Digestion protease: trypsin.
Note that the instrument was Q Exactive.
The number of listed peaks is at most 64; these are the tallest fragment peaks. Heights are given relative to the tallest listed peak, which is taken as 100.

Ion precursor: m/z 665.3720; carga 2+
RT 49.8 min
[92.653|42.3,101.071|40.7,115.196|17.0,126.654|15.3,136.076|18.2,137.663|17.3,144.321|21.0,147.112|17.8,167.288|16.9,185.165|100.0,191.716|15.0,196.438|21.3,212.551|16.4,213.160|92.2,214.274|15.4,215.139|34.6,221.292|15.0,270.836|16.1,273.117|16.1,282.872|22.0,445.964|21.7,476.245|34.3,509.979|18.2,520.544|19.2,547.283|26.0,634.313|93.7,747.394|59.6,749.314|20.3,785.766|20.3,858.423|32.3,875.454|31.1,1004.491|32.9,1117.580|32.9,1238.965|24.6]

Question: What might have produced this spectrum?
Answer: VILEQISANSQK - 99%

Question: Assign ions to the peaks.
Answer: y1 147.112 | y4 476.245 | y5 547.283 | y6 634.313 | y7 747.394 | y8 875.454 | y9 1004.491 | y10 1117.580 | b2 213.160 | y8-NH3 858.423 | a2 185.165 | int SAN 273.117 | Q immonium 101.071

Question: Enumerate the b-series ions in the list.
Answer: b2.

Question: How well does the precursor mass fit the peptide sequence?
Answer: Since the calculated m/z is 665.3723, the error works out to -0.4 ppm.